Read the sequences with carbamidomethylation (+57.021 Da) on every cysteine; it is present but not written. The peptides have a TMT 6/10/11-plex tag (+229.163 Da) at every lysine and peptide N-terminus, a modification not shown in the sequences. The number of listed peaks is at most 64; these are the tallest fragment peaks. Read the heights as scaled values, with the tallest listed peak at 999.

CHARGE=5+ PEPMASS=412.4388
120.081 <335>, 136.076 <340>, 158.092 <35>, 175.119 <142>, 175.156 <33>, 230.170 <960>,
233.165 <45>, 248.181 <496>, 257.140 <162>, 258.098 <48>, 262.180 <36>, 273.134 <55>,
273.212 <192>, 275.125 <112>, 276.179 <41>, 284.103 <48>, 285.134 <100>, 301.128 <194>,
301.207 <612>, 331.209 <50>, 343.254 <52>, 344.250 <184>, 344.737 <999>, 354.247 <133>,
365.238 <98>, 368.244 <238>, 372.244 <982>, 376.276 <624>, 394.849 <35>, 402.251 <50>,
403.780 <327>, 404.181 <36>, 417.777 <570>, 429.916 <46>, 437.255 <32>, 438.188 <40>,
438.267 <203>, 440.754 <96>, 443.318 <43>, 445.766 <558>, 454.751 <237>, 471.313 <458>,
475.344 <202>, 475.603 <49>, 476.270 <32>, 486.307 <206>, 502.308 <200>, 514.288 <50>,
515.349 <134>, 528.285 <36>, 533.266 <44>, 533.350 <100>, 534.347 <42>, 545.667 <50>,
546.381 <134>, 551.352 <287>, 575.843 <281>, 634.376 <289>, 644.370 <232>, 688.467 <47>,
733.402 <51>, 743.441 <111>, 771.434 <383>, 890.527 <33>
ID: AAVYHHFISDGVRK
Chance of being right: 99%
Alternative assignments: none close
Monoisotopic mass: 2057.1576 Da
Error: -0.0 ppm
Matched intensity: 70%
Bonds covered: 11 of 13
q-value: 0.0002
Taxon: Homo sapiens
Order not fixed by the main ion series: G11-R13
Assigned peaks:
120.081  immonium F
136.076  immonium Y
230.170  whole tag
257.140  internal-HF-CO
273.134  internal-YH-CO
273.212  a(1)
275.125  internal-HH
285.134  internal-HF
301.128  internal-YH
301.207  b(1)
344.250  a(2)
344.737  y(4)++
372.244  b(2)
376.276  y(1)
402.251  y(5)++
429.916  y(9)+++
437.255  y(6)-NH3++
438.188  internal-YHH
443.318  a(3)
445.766  y(6)++
454.751  b(6)++
471.313  b(3)
475.603  y(10)+++
502.308  y(7)++
515.349  y(2)-NH3
528.285  b(7)++
575.843  y(8)++
634.376  b(4)
644.370  y(9)++
688.467  y(4)
743.441  a(5)
771.434  b(5)
890.527  y(6)

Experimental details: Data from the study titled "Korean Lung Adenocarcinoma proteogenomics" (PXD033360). The sample analysed here came from Homo sapiens. The sample: material: lung tissue; clinical group: never-smoker lung adenocarcinoma without EGFR or ALK alteration; extract: tryptic peptides, high-pH reversed-phase fraction, global proteome; fraction: 4. Digestion protease: trypsin. The spectra come from Q Exactive, and fragmentation was by HCD.